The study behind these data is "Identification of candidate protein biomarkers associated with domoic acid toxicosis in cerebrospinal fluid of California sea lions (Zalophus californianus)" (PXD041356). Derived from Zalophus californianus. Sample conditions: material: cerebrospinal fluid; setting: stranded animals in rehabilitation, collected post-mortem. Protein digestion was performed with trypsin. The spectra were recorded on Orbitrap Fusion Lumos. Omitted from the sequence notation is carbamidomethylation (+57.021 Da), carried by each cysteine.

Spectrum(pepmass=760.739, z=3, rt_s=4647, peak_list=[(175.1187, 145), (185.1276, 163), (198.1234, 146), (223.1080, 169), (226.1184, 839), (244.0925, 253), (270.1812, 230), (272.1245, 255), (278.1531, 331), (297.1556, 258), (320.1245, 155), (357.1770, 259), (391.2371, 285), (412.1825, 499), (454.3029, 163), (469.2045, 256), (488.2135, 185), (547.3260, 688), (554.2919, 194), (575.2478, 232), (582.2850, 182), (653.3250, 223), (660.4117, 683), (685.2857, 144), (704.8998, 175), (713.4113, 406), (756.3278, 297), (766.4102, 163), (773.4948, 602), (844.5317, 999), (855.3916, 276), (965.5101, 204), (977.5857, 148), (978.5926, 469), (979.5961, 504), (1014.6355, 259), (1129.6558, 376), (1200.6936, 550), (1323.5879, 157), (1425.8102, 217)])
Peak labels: 278.1531 y2, 391.2371 y3, 547.3260 y5, 660.4117 y6, 773.4948 y7, 844.5317 y8, 1014.6355 y10, 1129.6558 y11, 1200.6936 y12, 1425.8102 y14, 713.4113 y14^2, 685.2857 b6, 756.3278 b7, 855.3916 b8, 1323.5879 b13, 704.8998 y14-NH3^2, 320.1245 b3-H2O, 223.1080 a2, 185.1276 int. LA, 198.1234 int. PQ-CO, 226.1184 int. PQ, 244.0925 int. ADG, 270.1812 int. IGV, 272.1245 int. AEA, 297.1556 int. PQA, 357.1770 int. ADGL, 412.1825 int. PQAD, 469.2045 int. PQADG, 582.2850 int. PQADGL
Candidate sequences:
1. YSSFAEAVPQADGLAIIGVLMK, very strong
Share of listed intensity explained: 79% | Bonds covered: 13 of 21 | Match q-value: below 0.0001 | Source protein: Carbonic anhydrase (CA1, A0A6J2DLZ7) | Species: Zalophus californianus | Residues the ladder does not order: Y1-E6, P9-Q10, G18-V19, M21-K22